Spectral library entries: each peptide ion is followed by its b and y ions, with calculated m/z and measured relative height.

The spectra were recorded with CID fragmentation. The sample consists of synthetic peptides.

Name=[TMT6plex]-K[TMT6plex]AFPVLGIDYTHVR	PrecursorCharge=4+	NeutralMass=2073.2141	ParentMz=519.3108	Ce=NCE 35
No.          Peak m/z     rel_int (%)  Ion
1            175.119      3            y1
2            206.127      2            y3++
3            256.651      3            y4++
4            274.187      2            y2
5            294.218      1            b1++
6            301.828      4            y7+++
7            329.736      5            b2++
8            338.182      10           y5++
9            358.529      1            y9+++
10           391.552      4            y10+++
11           395.696      12           y6++
12           403.270      22           b3++
13           411.246      14           y3
14           423.903      3            y11+++
15           451.797      7            b4++
16           472.926      2            y12+++
17           480.749      10           y8++
18           496.605      5            y13+++
19           501.331      51           b5++
20           512.294      15           y4
21           537.291      3            y9++
22           557.873      33           b6++
23           586.825      100          y10++
24           587.428      20           b1
25           601.019      8            b12+++
26           634.041      7            b13+++
27           635.351      9            y11++
28           642.926      10           b8++
29           658.465      1            b2
30           675.357      14           y5
31           700.439      33           b9++
32           744.404      2            y13++
33           781.971      3            b10++
34           790.384      25           y6
35           805.534      1            b3
36           903.468      2            y7
37           960.490      4            y8
//

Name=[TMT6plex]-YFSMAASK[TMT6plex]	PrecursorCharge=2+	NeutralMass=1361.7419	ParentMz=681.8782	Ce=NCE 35
No.          Peak m/z     rel_int (%)  Ion
1            376.276      34           y1
2            393.234      57           b1
3            463.308      42           y2
4            534.345      52           y3
5            540.302      38           b2
6            605.382      69           y4
7            627.334      57           b3
8            736.422      45           y5
9            758.374      43           b4
10           823.455      68           y6
11           829.412      40           b5
12           900.449      30           b6
13           970.523      100          y7
14           987.481      19           b7
//

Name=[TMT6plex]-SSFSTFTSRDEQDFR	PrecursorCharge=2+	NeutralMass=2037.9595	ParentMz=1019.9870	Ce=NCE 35
No.          Peak m/z     rel_int (%)  Ion
1            322.187      100          y2
2            404.234      4            b2
3            551.303      4            b3
4            565.273      18           y4
5            638.335      4            b4
6            673.333      10           b10++
7            694.315      49           y5
8            739.382      8            b5
9            809.342      10           y6
10           886.451      4            b6
11           932.931      6            b14++
12           987.498      8            b7
13           1074.531     2            b8
14           1230.632     4            b9
15           1345.659     31           b10
16           1474.701     6            b11
17           1717.787     43           b13
//

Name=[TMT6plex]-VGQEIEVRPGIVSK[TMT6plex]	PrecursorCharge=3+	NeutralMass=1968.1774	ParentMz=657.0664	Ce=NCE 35
No.          Peak m/z     rel_int (%)  Ion
1            329.239      4            b1
2            376.276      4            y1
3            386.260      2            b2
4            415.271      2            y6++
5            463.308      9            y2
6            493.321      2            y7++
7            514.319      3            b3
8            542.856      100          y8++
9            562.376      8            y3
10           570.832      26           b8++
11           607.377      2            y9++
12           619.359      2            b9++
13           643.361      18           b4
14           663.919      8            y10++
15           675.460      4            y4
16           704.411      2            b11++
17           728.440      5            y11++
18           732.482      2            y5
19           756.445      5            b5
20           792.470      3            y12++
21           797.462      2            b13++
22           820.980      28           y13++
23           829.534      31           y6
24           885.488      37           b6
25           984.556      4            b7
26           985.636      2            y7
//

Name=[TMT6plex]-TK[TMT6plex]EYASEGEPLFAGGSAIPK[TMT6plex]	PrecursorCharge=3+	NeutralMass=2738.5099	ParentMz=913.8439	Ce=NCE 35
No.          Peak m/z     rel_int (%)  Ion
1            376.276      7            y1
2            409.263      1            b3++
3            429.766      1            y7++
4            473.328      84           y2
5            490.794      2            b4++
6            526.313      2            b5++
7            569.829      2            b6++
8            586.413      15           y3
9            634.350      14           b7++
10           643.887      9            y11++
11           657.450      10           y4
12           662.861      8            b8++
13           727.382      70           b9++
14           744.482      9            y5
15           775.909      13           b10++
16           801.503      13           y6
17           817.518      3            b3
18           832.451      67           b11++
19           858.525      36           y7
20           905.985      2            b12++
21           929.562      17           y8
22           941.504      47           b13++
23           970.014      23           b14++
24           980.582      2            b4
25           998.525      19           b15++
26           1042.041     25           b16++
27           1051.619     4            b5
28           1076.630     11           y9
29           1077.560     50           b17++
30           1134.102     100          b18++
31           1138.651     2            b6
32           1189.714     1            y10
33           1267.693     4            b7
34           1286.767     9            y11
35           1324.715     2            b8
36           1453.757     25           b9
37           1472.831     1            y13
38           1663.894     3            b11
//

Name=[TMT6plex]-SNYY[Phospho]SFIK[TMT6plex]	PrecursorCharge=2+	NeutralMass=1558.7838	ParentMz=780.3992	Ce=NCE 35
No.          Peak m/z     rel_int (%)  Ion
1            317.202      13           b1
2            376.276      100          y1
3            431.245      29           b2
4            489.360      30           y2
5            565.280      2            y6++
6            594.308      19           b3
7            622.302      1            y7++
8            636.428      22           y3
9            723.460      44           y4
10           837.338      18           b4
11           924.370      8            b5
12           966.490      26           y5
13           1071.439     35           b6
14           1129.553     42           y6
15           1184.523     72           b7
16           1243.596     19           y7
//

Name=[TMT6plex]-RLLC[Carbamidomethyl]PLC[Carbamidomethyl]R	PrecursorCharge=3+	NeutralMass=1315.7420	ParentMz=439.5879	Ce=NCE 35
No.          Peak m/z     rel_int (%)  Ion
1            175.119      16           y1
2            193.639      10           b1++
3            250.181      5            b2++
4            273.147      15           y4++
5            306.723      7            b3++
6            335.150      9            y2
7            353.162      7            y5++
8            386.271      32           b1
9            386.739      16           b4++
10           409.704      65           y6++
11           448.234      9            y3
12           491.807      49           b6++
13           545.286      100          y4
14           571.822      57           b7++
15           612.439      4            b3
16           705.317      8            y5
17           818.401      3            y6
18           931.485      3            y7
19           982.607      1            b6
//